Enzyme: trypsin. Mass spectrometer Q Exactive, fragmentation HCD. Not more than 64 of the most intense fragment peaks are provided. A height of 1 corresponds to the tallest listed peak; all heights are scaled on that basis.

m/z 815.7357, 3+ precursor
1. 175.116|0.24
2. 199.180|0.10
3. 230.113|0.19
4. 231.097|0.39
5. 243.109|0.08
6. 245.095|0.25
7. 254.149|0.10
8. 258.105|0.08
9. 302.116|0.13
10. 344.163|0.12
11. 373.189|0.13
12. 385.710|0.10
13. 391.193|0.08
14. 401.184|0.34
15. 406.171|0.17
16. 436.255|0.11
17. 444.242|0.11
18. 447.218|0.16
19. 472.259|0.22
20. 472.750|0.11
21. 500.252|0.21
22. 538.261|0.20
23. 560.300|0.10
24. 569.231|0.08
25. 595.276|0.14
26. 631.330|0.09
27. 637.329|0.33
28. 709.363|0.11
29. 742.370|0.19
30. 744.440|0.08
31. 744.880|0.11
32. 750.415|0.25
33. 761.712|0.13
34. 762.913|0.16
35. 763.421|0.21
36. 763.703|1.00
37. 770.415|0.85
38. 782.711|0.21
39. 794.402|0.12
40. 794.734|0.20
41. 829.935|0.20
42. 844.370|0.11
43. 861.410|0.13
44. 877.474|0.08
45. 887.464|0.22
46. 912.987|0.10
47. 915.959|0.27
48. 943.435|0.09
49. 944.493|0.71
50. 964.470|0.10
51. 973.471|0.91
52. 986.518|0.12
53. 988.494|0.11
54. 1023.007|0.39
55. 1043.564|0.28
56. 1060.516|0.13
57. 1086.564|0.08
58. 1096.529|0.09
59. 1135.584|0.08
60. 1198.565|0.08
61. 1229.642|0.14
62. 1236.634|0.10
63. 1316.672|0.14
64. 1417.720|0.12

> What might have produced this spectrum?
1) VGPM(+15.99)VN(+0.98)GDGLATSWVGHIVFTDR	98%

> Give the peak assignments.
y21+++ 763.703, y18++ 973.471, y8+ 944.493, y19++ 1023.007, b4+ 401.184, y5+ 637.329, y9+ 1043.564, y17++ 915.959, PM(+15.99) internal 245.095, y6+ 750.415, y1+ 175.116, a5+ 472.259, y7+ 887.464, y22+++ 782.711, b5+ 500.252, p-CH4SO+++ isotope 794.734, y15++ 829.935, y4+ 538.261, y11+ 1316.672, y10+ 1229.642, GPM(+15.99) internal 302.116, a4+ 373.189, PM(+15.99)V internal 344.163, y12+ 1417.720, p-CH4SO+++ 794.402, b5-CH4SO+ 436.255, y7++ 444.242, y8++ 472.750, y13++ 744.880, y12++ 709.363, y18-H2O++ 964.470, b3+ 254.149, y20++ 1096.529, y3+ 391.193